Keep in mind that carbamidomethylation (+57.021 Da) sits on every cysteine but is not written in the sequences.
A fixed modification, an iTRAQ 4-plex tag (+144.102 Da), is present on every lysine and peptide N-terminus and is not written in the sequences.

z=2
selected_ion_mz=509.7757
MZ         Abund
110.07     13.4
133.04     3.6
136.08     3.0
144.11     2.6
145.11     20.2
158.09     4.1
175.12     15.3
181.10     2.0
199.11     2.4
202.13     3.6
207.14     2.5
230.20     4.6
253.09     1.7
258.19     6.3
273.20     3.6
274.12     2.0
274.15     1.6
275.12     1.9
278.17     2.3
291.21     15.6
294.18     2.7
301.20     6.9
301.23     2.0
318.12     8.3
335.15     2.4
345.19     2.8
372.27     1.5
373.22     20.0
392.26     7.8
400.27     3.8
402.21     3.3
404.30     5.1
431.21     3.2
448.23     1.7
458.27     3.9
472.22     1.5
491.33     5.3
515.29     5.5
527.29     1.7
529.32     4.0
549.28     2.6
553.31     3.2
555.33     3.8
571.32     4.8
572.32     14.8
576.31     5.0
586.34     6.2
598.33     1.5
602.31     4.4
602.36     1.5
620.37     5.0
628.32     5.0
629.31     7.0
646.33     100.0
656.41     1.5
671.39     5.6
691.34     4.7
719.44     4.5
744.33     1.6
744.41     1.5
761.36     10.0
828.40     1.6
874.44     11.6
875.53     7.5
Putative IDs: {"IDPTLCR": "99%"}
Modified residues: only the fixed ones | Precursor error: -3.0 ppm | Explained intensity: 55% | Cleavages seen: 6 of 6 | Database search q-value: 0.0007 | Measured neutral mass: 1017.537 Da | Stretches of unproven order: none
Ions assigned: 175.12: y1, 335.15: y2, 448.23: y3, 549.28: y4, 646.33: y5, 761.36: y6, 258.19: b1, 373.22: b2, 571.32: b4, 158.09: y1-NH3, 318.12: y2-NH3, 431.21: y3-NH3, 628.32: y5-H2O, 629.31: y5-NH3, 744.33: y6-NH3, 553.31: b4-H2O, 230.20: a1, 181.10: int. PT-H2O, 199.11: int. PT, 274.12: int. LC, 472.22: int. PTLC, 133.04: immonium C(cam), 145.11: cleaved tag

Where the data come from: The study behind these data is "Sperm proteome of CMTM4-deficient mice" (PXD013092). Taxon: Mus musculus. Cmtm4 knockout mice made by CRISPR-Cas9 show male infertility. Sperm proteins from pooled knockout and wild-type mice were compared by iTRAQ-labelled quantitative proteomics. Conditions of this sample: material: sperm; itraq mix: Cmtm4 knockout and wild type. Digestion enzyme: trypsin. The mass spectrometer was Q Exactive.